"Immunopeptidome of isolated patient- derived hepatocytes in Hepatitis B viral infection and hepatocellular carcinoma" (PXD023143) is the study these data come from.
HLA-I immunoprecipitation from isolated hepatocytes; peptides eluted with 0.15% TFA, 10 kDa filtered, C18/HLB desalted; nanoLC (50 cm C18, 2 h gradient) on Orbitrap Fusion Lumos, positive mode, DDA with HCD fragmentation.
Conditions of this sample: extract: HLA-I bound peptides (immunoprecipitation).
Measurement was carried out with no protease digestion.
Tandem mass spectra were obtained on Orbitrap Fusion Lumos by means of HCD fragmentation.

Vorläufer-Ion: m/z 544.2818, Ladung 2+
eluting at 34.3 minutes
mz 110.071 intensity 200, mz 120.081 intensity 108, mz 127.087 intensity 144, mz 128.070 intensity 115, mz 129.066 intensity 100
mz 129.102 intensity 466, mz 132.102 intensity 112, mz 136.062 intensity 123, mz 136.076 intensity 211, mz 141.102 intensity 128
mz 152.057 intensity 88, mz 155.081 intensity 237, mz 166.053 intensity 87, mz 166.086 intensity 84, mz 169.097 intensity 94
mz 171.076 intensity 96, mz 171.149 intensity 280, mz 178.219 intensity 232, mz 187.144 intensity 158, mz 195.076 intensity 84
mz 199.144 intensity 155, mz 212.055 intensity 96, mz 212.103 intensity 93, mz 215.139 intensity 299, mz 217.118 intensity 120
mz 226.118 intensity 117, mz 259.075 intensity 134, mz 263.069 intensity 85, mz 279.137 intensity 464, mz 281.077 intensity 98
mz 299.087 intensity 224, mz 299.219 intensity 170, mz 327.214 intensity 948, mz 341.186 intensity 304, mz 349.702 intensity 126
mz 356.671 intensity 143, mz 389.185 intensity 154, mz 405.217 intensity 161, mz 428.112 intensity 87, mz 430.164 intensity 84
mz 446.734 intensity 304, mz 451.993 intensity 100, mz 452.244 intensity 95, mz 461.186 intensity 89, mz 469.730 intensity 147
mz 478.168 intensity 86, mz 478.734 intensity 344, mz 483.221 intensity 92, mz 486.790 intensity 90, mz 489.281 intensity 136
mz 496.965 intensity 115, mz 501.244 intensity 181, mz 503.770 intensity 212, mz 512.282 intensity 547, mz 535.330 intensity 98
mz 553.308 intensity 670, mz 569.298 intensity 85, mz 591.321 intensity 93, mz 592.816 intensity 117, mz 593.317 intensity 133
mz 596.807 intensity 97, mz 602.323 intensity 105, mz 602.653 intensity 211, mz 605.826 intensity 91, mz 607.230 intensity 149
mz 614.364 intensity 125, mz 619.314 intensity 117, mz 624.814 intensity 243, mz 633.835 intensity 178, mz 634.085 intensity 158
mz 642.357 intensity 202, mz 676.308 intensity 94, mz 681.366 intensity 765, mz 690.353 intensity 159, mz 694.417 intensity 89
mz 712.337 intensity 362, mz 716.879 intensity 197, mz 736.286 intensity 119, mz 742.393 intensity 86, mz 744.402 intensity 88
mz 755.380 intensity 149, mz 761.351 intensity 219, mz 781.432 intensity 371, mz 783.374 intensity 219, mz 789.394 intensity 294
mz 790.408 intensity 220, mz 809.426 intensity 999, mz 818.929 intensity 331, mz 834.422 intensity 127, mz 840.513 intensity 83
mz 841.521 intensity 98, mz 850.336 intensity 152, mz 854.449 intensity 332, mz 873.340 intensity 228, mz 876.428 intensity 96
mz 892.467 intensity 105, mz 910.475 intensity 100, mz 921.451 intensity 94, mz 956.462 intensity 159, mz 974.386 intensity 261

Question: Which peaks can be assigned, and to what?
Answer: 809.43 -> b7 | 327.21 -> b3 | 681.37 -> b6 | 553.31 -> b5 | 512.28 -> precursor-CH4SO^2 | 279.14 -> y2 | 781.43 -> a7 | 478.73 -> b8^2 | 341.19 -> b6^2 | 215.14 -> y2-CH4SO | 761.35 -> y6 | 299.22 -> a3 | 405.22 -> b7^2 | 956.46 -> b8 | 389.19 -> y3-H2O | 469.73 -> b8-H2O^2 | 132.10 -> y1 | 892.47 -> b8-CH4SO | 483.22 -> internal PEQQ

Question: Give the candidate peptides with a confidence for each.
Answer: RVAPEQQM[Oxidation]I
Estimated confidence: 99%
Alternative assignments: -